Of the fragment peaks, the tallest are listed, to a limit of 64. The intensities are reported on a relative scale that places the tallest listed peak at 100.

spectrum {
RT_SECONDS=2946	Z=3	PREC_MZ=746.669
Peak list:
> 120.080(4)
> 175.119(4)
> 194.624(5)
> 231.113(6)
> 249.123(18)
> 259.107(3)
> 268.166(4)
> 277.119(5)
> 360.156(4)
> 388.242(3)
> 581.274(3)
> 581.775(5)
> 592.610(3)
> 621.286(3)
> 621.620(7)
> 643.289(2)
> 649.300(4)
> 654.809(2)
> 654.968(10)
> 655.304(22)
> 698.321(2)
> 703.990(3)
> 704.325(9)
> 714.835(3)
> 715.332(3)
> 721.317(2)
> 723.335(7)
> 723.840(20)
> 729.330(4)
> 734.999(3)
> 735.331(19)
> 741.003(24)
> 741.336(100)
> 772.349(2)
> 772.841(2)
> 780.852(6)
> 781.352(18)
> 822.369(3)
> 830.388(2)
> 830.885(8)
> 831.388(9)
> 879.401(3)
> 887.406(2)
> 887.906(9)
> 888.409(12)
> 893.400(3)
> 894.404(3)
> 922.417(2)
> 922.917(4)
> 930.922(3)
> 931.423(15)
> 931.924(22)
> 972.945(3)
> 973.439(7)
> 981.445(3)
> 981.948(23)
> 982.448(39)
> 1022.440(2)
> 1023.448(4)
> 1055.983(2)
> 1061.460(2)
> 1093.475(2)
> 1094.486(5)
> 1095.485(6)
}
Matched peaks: 120.080 immonium F, 175.119 y1, 194.624 y3++, 249.123 a2, 259.107 b2-H2O, 277.119 b2, 360.156 b3-H2O, 388.242 y3, 581.274 y10++, 654.809 y11++, 723.335 y12++, 780.852 y13++, 830.388 y14++, 887.406 y15++, 922.417 y16-NH3++, 922.917 y16-NH3++ M+1, 930.922 y16++, 981.445 y17++, 1023.448 b18-H2O++
Peptide candidates:
  EFTSNVDHFGWQTGEDGRR (firm)
Modified residues: none; Chemical formula: C96H136N30O33; Theoretical neutral mass: 2236.9886 Da; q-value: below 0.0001; Precursor neutral mass: 2236.985 Da; Residues the ladder does not order: E1-F2, G10-D16, G17-R18

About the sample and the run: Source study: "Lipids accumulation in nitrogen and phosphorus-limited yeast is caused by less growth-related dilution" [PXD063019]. Organisms in this study: Yarrowia lipolytica and Rhodotorula toruloides. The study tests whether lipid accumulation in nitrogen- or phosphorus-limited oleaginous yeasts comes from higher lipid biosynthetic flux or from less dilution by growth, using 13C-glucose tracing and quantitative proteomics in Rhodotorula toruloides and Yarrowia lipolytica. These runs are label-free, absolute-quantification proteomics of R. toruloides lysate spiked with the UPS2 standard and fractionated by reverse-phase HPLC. Sample conditions: strain: IFO0880; material: cells; method: label-free data-dependent acquisition, Orbitrap Fusion Lumos. Proteolysis: trypsin. Tandem mass spectra were obtained by HCD.